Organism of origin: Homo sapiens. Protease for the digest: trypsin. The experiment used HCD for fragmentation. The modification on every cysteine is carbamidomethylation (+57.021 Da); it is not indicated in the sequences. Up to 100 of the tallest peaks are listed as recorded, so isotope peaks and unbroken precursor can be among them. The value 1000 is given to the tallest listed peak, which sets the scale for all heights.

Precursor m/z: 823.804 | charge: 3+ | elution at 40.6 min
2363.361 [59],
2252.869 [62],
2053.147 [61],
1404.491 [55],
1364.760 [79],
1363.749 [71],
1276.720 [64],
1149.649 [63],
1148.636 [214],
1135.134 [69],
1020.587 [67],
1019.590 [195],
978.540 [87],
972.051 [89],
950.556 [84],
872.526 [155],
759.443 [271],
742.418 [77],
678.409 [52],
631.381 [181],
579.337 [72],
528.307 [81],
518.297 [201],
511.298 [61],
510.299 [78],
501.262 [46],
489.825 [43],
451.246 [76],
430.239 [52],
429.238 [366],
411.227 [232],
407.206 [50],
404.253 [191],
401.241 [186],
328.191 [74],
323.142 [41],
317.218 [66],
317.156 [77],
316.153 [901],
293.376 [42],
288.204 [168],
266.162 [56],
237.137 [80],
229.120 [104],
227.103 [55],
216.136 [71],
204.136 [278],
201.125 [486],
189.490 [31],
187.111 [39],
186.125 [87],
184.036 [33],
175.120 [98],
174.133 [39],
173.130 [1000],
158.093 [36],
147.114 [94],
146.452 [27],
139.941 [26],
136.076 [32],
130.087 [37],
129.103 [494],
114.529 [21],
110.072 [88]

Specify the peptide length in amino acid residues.
Its length is 22 residues.

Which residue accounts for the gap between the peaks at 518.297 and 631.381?
Taking the difference yields 113.084, in agreement with leucine or isoleucine (L/I), residue mass 113.084.

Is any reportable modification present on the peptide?
Negative.

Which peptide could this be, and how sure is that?
TVDLVKGQHKSKEFLQINSLGK (99%)

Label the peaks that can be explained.
imm H at 110.072; y1-H2O at 129.103; y1-NH3 at 130.087; y1 at 147.114; a2 at 173.130; a2 13C at 174.133; y2-H2O at 186.125; y2-NH3 at 187.111; b2 at 201.125; y2 at 204.136; int KS at 216.136; int DL at 229.120; int HK at 266.162; b3 at 316.153; b3 13C at 317.156; y3 at 317.218; int VDL at 328.191; a4 at 401.241; y4 at 404.253; b4-H2O at 411.227; b4 at 429.238; b4 13C at 430.239; int KGQH at 451.246; y9 2+ at 510.299; y5 at 518.297; b5 at 528.307; y6 at 631.381; y7-NH3 at 742.418; y7 at 759.443; y8 at 872.526; b9 at 978.540; y9 at 1019.590; y9 13C at 1020.587; y20 2+ at 1135.134; y10 at 1148.636; y10 13C at 1149.649; y11 at 1276.720; y12 at 1363.749; y12 13C at 1364.760

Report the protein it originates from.
Glutathione S-transferase theta-2B (GSTT2B, P0CG30), residues 32 to 53 (shared; other genes: 1).

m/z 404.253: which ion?
You are looking at y4 at m/z 404.253, which corresponds to the last 4 residues (SLGK), charge 1+.

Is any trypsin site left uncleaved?
3, on the C-terminal side of K6, K10 and K12.

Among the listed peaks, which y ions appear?
y1, y2, y3, y4, y5, y6, y7, y8, y9, y10, y11, y12 and y20.